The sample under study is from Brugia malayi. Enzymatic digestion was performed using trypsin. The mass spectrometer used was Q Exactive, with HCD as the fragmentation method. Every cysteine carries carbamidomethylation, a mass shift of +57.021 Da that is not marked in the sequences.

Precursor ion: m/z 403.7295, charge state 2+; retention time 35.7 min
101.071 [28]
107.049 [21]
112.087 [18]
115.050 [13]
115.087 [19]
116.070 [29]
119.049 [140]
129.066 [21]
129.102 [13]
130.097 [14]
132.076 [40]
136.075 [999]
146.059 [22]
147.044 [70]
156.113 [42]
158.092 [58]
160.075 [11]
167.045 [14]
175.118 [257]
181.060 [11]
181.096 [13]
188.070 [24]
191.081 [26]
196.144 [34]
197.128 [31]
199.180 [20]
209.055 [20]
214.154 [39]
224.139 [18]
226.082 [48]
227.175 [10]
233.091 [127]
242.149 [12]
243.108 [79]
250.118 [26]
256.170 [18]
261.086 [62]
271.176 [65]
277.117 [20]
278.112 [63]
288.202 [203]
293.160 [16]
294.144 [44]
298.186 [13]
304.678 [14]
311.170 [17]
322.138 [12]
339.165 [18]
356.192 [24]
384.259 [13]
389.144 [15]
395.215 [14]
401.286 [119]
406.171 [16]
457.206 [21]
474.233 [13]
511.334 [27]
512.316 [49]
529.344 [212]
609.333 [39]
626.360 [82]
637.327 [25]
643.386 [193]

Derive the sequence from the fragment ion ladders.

The precursor sits at m/z 403.7295 with charge 2+, so the neutral mass is 805.444 Da.

The y ions, taken from the C-terminus, build up from water plus a proton (19.018):
y1 175.118: +156.100 = R
y2 288.202: +113.084 = L/I
y3 401.286: +113.084 = L/I
y(n) 529.344: +128.058 = a gap (could be Q, or A + G, in either order)
From the last y ion to the intact peptide (MH+): 277.11 = a gap (could be N + Y, in either order)

Stepping through the b ions from the N-terminus, beginning from a proton (1.007):
b(n) 115.050: +114.043 = maybe N, or G + G
b(n) 278.112: +163.062 = Y
b(n) 406.171: +128.059 = a gap (could be Q, or A + G, in either order)
The gap from the last b ion to the whole peptide (MH+, less water) is 382.27, which corresponds to an unassigned stretch

These steps get as far as (114.043 Da)Y(128.059 Da)LLR, leaving the gaps open. Any L could be I.

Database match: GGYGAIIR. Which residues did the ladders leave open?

114.043 Da is GG, whose residues add up to 114.043.
128.059 Da is GA, whose residues add up to 128.059.
Whole peptide: calculated 805.445 Da, measured 805.444.

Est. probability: 95%
Annotated peaks: internal GA-28 at 101.07, R-17 immonium at 112.09, b2 at 115.05, internal GA at 129.07, Y immonium at 136.08, y1-17 at 158.09, y1 at 175.12, internal II-28 at 199.18, internal II at 227.18, internal GAI at 242.15, a3 at 250.12, y2-17 at 271.18, b3 at 278.11, y2 at 288.20, y3-17 at 384.26, precursor-17(2+) at 395.22, y3 at 401.29, b5 at 406.17, y5-17 at 512.32, y5 at 529.34